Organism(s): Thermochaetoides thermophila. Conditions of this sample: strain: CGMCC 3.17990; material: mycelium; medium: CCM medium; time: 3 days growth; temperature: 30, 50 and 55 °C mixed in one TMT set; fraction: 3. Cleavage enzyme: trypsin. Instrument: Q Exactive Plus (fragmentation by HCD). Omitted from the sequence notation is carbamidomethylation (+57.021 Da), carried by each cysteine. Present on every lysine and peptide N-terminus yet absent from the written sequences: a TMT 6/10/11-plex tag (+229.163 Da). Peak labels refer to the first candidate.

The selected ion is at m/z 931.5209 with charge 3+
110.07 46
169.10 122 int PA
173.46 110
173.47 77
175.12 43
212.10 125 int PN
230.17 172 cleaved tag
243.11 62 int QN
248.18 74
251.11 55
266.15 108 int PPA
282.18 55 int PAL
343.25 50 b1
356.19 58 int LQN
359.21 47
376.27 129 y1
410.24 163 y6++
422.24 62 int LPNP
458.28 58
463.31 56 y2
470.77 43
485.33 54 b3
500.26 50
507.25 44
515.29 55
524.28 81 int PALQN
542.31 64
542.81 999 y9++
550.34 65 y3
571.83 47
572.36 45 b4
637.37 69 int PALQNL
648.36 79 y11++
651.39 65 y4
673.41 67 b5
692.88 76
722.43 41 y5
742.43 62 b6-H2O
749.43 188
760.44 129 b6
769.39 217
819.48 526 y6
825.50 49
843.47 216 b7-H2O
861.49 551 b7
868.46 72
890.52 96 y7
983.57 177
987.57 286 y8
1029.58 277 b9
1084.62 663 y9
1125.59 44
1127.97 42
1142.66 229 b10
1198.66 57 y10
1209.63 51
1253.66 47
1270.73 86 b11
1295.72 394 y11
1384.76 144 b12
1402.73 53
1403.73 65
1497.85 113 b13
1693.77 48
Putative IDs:
1. LAASTSTPALQNLPNPPAPATSSK, high
Modified residues: only the fixed ones
Elemental formula: C117[13C]8H208N30[15N]2O39
Mass error: -2.7 ppm
Explained intensity: 77%
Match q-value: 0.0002
Protein match: Nucleoporin NUP152 (NUP152, G0SDP9)
Observed mass: 2791.541 Da
Order not fixed by the main ion series: P8-A9